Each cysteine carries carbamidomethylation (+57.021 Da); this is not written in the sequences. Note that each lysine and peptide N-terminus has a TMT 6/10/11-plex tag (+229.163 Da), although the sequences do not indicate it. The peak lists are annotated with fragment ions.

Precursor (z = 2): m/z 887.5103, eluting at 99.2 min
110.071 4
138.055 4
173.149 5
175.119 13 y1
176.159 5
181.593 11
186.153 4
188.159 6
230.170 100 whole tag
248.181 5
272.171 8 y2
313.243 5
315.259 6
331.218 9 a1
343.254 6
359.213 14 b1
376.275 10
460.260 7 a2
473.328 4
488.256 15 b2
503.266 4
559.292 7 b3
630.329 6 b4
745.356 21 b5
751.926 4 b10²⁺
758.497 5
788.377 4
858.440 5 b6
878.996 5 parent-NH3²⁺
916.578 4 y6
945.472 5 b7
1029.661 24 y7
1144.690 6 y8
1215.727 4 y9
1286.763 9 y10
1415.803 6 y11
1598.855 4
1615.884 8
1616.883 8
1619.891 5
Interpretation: EEAADLSSLKPR [confident, 99%]
Molecular formula: C71[13C]8H134N18[15N]2O25 | Monoisotopic mass: 1773.0038 Da | Error: +1.3 ppm | Order taken from the database: S8-K10

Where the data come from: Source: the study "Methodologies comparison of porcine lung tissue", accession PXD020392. The biological material was derived from Sus scrofa domesticus. Recorded for this sample: material: lung tissue; tmt mix: control and hydrogen sulfide inhalation lung samples; fraction: fraction 4. Peptides were produced with trypsin as the protease. Which instrument and fragmentation? Orbitrap Fusion Lumos and HCD.